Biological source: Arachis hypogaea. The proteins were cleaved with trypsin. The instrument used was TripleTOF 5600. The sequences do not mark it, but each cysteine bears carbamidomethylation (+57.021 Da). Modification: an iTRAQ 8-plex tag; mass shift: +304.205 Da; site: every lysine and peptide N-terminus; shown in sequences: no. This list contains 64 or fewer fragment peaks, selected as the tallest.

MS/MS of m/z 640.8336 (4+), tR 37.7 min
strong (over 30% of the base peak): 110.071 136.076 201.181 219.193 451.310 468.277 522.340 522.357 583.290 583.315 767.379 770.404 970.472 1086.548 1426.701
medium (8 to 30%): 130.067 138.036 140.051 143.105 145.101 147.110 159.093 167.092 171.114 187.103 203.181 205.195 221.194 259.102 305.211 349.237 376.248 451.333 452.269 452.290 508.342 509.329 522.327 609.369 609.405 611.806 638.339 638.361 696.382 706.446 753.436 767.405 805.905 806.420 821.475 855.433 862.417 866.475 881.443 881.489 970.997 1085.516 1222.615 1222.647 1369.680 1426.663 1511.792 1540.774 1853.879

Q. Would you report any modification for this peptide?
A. No, nothing to report.

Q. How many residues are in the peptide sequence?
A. The peptide is 19 residues long.

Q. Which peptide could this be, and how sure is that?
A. YDIGAGFGHFGIAVDDVAK
ID confidence: 0.99

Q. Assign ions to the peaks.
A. 451.310 is y1 +K, 522.357 is y2 +A, 468.277 is b1 +Y, 583.315 is b2 +D, 696.382 is b3 +I, 1222.615 is b9, 611.806 is b9^2, 1369.680 is b10 +F, 1426.701 is b11 +G, 770.404 is b12^2 +I, 805.905 is b13^2 +A, 970.472 is b16^2 +VDD, 806.420 is b5-H2O, 110.071 is immonium H, 136.076 is immonium Y, 305.211 is whole tag

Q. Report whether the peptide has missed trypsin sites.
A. The peptide contains none.

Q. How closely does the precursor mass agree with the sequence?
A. The m/z calculates to 640.8469, so the error is -20.7 ppm.

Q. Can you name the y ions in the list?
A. y1 and y2.

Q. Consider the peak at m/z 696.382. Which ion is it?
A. The ion b3 accounts for m/z 696.382: the first 3 residues (YDI), charge 1+.